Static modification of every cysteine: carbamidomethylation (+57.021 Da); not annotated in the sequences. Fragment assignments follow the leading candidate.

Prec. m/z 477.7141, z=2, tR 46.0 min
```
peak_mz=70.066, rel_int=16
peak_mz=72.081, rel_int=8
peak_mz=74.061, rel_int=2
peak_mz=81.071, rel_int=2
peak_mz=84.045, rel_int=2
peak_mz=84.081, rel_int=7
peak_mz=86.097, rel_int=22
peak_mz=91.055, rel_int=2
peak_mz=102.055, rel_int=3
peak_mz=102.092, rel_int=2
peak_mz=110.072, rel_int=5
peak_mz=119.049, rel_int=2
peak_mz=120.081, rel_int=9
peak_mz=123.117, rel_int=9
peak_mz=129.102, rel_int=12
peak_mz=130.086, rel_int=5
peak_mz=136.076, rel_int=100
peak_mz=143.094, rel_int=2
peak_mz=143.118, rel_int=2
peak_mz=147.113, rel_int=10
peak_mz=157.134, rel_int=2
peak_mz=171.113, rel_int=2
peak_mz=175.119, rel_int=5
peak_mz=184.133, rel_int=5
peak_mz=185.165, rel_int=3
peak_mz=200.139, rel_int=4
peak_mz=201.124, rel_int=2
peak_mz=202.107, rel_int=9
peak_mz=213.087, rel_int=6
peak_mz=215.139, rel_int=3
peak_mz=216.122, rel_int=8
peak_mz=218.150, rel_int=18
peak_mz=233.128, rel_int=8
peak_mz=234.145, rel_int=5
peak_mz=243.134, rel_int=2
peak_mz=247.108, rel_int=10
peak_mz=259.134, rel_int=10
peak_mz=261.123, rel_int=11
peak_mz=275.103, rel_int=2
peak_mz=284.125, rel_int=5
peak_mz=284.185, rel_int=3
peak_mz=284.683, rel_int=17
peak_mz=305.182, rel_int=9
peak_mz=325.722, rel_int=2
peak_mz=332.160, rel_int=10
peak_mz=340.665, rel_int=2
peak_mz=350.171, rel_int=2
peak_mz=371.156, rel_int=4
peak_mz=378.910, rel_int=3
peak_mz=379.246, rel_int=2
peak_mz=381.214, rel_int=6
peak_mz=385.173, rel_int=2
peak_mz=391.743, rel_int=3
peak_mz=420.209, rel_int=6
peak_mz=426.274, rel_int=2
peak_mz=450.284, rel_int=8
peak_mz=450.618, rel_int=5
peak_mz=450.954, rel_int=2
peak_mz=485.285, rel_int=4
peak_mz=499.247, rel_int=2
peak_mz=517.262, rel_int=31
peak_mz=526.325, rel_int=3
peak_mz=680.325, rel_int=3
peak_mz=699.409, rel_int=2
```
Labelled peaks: 147.113 y1 +K, 234.145 y2 +S, 305.182 y3 +A, 420.209 y4 +D, 517.262 y5 +P, 259.134 y5^2, 680.325 y6 +Y, 340.665 y6^2, 275.103 b2 +[Gln->pyro-Glu]-QY, 129.102 y1-H2O, 130.086 y1-NH3, 499.247 y5-H2O, 84.045 a1, 247.108 a2, 213.087 int. PD, 233.128 int. YP-CO, 261.123 int. YP, 284.125 int. PDA, 371.156 int. PDAS, 70.066 Imm-P, 84.081 Imm-K-NH3, 136.076 Imm-Y
Proposed sequence: [Gln->pyro-Glu]-QYYPDASK [near certain, 99%]
Mods: cyclisation to pyroglutamate on the N-terminus | Formula: C44H59N9O15 | Monoisotopic mass: 953.4131 Da | Backbone bonds with an ion: 6 of 7 | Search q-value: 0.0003 | Protein: Photosystem II 11 kDa protein (PSB, D8LJ72) | Protein's organism: Ectocarpus siliculosus | Neutral mass: 953.414 Da

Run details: The sample was obtained from Ectocarpus siliculosus. Sample details: strain: Ec32; material: histones from isolated nuclei; extract: acid-extracted histones, SDS-PAGE gel band, protease digest. Enzyme used for proteolysis: trypsin. Instrument: Q Exactive HF-X (fragmentation by HCD).